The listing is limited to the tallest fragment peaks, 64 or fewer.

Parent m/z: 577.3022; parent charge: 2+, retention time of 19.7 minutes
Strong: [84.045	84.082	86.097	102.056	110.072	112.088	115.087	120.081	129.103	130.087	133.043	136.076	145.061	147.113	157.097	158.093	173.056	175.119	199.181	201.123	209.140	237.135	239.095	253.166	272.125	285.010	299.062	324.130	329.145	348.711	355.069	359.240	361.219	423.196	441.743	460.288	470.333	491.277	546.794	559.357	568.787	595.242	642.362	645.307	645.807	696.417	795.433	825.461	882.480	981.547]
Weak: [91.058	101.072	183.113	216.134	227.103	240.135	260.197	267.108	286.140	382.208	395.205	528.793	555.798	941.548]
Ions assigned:
mz,ion
175.119,y_1 +R
361.219,y_3 +SV
460.288,y_4 +V
559.357,y_5 +V
696.417,y_6 +H
348.711,y_6^2
825.461,y_7 +E
882.480,y_8 +G
441.743,y_8^2
981.547,y_9 +V
491.277,y_9^2
173.056,b_1 +[Carbamyl]-E
272.125,b_2 +V
329.145,b_3 +G
595.242,b_5 +EH
158.093,y_1-NH3
145.061,a_1
568.787,p-NH3^2
129.103,internal VG-CO
157.097,internal VG
209.140,internal HV-CO
237.135,internal HV
267.108,internal EH
286.140,internal VGE
324.130,internal GEH
423.196,internal VGEH
84.045,immonium E-H2O
102.056,immonium E
110.072,immonium H
112.088,immonium R-NH3
Match: [Carbamyl]-EVGEHVVSVR (confidence 99%)
Precursor mass error: +1.0 ppm | Share of listed intensity explained: 64% | Backbone bonds with an ion: 8 of 9 | Protein: Filamin-C (FLNC, Q14315) | Taxon: Homo sapiens | Observed mass: 1152.590 Da | Order taken from the database: S8-V9

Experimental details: The material is from Homo sapiens. Experimental condition: material: lung tissue; clinical group: lung squamous cell carcinoma tumor; method: label-free LC-MS/MS, Q Exactive, basic reversed-phase fractionation; fraction: bRPLC fraction 01. The proteins underwent trypsin digestion. Fragmentation used: HCD.